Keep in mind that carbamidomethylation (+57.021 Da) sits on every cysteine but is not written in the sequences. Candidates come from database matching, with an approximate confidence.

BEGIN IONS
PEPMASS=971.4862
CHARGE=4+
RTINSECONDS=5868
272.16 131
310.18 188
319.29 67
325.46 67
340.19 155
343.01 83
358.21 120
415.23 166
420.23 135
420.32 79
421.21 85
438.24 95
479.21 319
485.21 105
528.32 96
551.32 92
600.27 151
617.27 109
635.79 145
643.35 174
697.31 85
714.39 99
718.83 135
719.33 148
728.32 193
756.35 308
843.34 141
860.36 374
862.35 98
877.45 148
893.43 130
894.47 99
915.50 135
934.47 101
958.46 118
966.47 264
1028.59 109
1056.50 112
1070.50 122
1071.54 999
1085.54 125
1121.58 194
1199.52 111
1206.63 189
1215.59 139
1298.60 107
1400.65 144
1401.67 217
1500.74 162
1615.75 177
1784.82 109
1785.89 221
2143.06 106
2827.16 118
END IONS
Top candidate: VATCANQDPLEATTGLVPLFGIDVWEHAYYLQYK, strong, 90%
Formula: C179H264N42O53S; Calculated mass: 3881.8975 Da; Error: +4.7 ppm; Matched intensity: 47%; Bond coverage: 14 of 33; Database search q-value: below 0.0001; Neutral mass: 3881.916 Da; Order taken from the database: V1-T3, C4-N6, Q7-D8, P9-L10, A12-V17, P18-L19, F20-V24, W25-E26, H27-A28, Y33-K34
Labelled peaks: [(272.16, "b3+"), (310.18, "y2+"), (340.19, "int(PLE)"), (358.21, "int(PLF)"), (415.23, "int(PLFG)"), (420.23, "y3-H2O+"), (421.21, "y3-NH3+"), (438.24, "y3+"), (485.21, "b5-H2O+"), (551.32, "y4+"), (617.27, "b6+"), (643.35, "int(PLFGID)"), (714.39, "y5+"), (843.34, "b8-NH3+"), (860.36, "b8+"), (877.45, "y6+"), (966.47, "y15++"), (1070.50, "b10+"), (1071.54, "y17++"), (1085.54, "y8+"), (1199.52, "b11+"), (1400.65, "y10+")]

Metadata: The sample was digested using trypsin. The data were collected using HCD fragmentation.